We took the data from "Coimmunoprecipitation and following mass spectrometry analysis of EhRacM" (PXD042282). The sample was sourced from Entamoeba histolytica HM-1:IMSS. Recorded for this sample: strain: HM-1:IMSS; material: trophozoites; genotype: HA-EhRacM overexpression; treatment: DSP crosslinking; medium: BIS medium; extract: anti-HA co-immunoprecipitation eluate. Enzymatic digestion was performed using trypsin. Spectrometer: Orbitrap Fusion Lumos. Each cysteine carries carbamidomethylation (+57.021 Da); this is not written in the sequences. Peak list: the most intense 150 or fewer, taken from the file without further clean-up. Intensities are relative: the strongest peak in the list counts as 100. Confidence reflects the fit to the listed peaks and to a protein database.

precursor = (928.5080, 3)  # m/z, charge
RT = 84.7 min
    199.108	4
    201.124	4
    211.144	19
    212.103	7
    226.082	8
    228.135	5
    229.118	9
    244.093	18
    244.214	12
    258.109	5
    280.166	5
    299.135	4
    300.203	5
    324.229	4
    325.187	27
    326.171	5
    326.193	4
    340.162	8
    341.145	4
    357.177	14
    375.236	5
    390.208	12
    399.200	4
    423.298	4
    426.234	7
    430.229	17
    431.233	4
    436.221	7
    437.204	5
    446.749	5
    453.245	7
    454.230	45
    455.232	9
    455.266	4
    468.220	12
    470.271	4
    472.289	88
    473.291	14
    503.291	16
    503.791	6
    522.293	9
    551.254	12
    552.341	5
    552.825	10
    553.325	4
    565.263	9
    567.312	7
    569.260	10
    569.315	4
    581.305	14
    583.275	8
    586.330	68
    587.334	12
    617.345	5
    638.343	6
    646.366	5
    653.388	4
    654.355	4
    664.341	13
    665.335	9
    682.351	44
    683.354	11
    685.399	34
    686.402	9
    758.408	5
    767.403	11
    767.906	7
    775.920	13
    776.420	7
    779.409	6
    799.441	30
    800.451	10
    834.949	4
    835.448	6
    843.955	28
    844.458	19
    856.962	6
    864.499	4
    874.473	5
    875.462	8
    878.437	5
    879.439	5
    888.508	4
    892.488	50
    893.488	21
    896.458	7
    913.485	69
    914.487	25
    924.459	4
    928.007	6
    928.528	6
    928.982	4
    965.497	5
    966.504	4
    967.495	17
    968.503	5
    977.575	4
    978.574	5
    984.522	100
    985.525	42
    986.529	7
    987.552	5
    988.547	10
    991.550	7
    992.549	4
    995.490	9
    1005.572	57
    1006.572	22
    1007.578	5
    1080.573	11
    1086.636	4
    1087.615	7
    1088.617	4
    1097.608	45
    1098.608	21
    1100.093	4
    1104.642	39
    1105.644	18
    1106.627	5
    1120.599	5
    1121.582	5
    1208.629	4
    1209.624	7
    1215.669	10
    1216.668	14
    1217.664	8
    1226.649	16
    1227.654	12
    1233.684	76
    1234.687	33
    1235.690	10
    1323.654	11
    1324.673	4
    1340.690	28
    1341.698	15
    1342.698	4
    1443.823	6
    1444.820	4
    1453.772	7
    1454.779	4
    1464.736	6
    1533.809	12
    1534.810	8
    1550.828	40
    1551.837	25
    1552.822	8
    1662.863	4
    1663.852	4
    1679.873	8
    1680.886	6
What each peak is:
y3 +SIR	375.236
y4 +P	472.289
y5 +N	586.330
y6 +V	685.399
y7 +N	799.441
y8 +N	913.485
y9 +A	984.522
y10 +L	1097.608
y11 +E	1226.649
y12 +N	1340.690
y13 +L	1453.772
y14 +P	1550.828
y14^2+	775.920
y15 +E	1679.873
b2 +LP	211.144
b3 +N	325.187
b4 +Q	453.245
b5 +Q	581.305
b6 +T	682.351
b7 +P	779.409
b8 +L	892.488
b9 +L	1005.572
b10 +V	1104.642
b11 +E	1233.684
b13 +PL	1443.823
y4-NH3	455.266
y4-NH3^2+	228.135
y8-NH3	896.458
y9-NH3	967.495
y10-NH3	1080.573
y11-H2O	1208.629
y11-NH3	1209.624
y12-NH3	1323.654
y14-NH3	1533.809
y14-NH3^2+	767.403
b4-NH3	436.221
b6-H2O	664.341
b8-H2O	874.473
b8-NH3	875.462
b9-NH3	988.547
b10-H2O	1086.636
b10-NH3	1087.615
b11-H2O	1215.669
a6	654.355
a8	864.499
a9	977.575
internal-TP	199.108
internal-SI	201.124
internal-PN	212.103
internal-NE-H2O	226.082
internal-VE	229.118
internal-NE	244.093
internal-NPS	299.135
internal-PLL	324.229
internal-VEP	326.171
internal-PNQ	340.162
internal-LNE	357.177
internal-ANNV	399.200
internal-PLLV	423.298
internal-EPLN	454.230
internal-PNQQ	468.220
internal-PLLVE	552.341
internal-PLNEL	567.312
b3 isotope	326.193
internal-EPLN isotope	455.232
y4 isotope	473.291
y5 isotope	587.334
b6 isotope	683.354
y6 isotope	686.402
y14-NH3^2+ isotope	767.906
y14^2+ isotope	776.420
y7 isotope	800.451
b8 isotope	893.488
y8 isotope	914.487
y9-NH3 isotope	968.503
a9 isotope	978.574
y9 isotope	985.525
y9 2nd isotope	986.529
b9 isotope	1006.572
b9 2nd isotope	1007.578
b10-NH3 isotope	1088.617
y10 isotope	1098.608
b10 isotope	1105.644
b11-H2O isotope	1216.668
b11-H2O 2nd isotope	1217.664
y11 isotope	1227.654
b11 isotope	1234.687
b11 2nd isotope	1235.690
y12 isotope	1341.698
y12 2nd isotope	1342.698
b13 isotope	1444.820
y13 isotope	1454.779
y14-NH3 isotope	1534.810
y14 isotope	1551.837
y15 isotope	1680.886
Matches: {"LPNQQTPLLVEPLNELANNVNPSIR": "probable, 95%"}
Elemental formula: C122H203N35O39 | Calculated monoisotopic mass: 2782.4977 Da | Mass error: +1.6 ppm | Explained intensity: 81% | Bond coverage: 21 of 24 | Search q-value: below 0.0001 | Protein's organism: Entamoeba histolytica | Precursor neutral mass: 2782.502 Da